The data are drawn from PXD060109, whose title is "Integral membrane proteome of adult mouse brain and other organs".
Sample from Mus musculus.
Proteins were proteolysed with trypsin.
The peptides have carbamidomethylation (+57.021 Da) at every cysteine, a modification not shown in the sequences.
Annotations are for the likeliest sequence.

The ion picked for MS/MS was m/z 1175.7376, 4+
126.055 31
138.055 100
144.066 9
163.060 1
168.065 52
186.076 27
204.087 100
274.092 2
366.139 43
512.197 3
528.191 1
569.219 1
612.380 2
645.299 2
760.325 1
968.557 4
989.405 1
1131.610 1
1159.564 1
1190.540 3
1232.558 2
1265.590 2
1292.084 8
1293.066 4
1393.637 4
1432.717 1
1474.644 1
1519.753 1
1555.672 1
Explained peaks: none
Proposed peptides: not identified
Measured neutral mass: 4698.921 Da